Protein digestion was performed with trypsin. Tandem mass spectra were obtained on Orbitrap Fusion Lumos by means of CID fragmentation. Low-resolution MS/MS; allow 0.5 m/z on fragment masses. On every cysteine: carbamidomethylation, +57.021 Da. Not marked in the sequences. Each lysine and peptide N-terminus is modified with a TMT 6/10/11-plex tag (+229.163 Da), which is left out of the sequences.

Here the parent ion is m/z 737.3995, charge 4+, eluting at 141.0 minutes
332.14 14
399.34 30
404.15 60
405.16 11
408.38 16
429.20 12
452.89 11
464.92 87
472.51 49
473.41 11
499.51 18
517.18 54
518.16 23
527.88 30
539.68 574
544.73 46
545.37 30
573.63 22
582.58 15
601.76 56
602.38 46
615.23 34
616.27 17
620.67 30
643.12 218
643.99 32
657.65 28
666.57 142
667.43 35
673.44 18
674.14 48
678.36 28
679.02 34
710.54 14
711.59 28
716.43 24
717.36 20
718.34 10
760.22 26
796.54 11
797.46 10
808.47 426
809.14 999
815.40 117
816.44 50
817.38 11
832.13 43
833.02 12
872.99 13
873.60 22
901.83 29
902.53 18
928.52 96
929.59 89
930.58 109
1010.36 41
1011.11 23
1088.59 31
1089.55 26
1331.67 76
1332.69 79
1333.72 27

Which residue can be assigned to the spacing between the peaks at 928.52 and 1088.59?
The spacing comes out at 160.07. That corresponds to cysteine (C) with carbamidomethylation, residue mass 160.03.

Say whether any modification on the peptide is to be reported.
Modifications to report: none.

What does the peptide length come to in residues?
Peptide length = 21 residues.

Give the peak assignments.
643.12 is y7²⁺ | 808.47 is y10²⁺ +PYA | 539.68 is y10³⁺ | 615.23 is b4 | 716.43 is b5 +T | 815.40 is b6 +V | 928.52 is b7 +L | 464.92 is b7²⁺ | 1088.59 is b8 +C | 601.76 is b10²⁺ +GG | 1331.67 is b11 +E | 666.57 is b11²⁺ | 832.13 is b14²⁺ +PYA | 616.27 is b4 iso1 | 816.44 is b6 iso1 | 1089.55 is b8 iso1 | 1332.69 is b11 iso1

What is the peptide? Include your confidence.
  EQGATVLCGGEPYAPEDPKLK	99%

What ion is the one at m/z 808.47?
The ion at m/z 808.47 is y10²⁺, corresponding to the last 10 residues (PYAPEDPKLK), charge 2+.

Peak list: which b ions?
b4, b5, b6, b7, b8, b10, b11 and b14.

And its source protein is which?
4-trimethylaminobutyraldehyde dehydrogenase (Aldh9a1, Q9JLJ3), residues 348 to 368.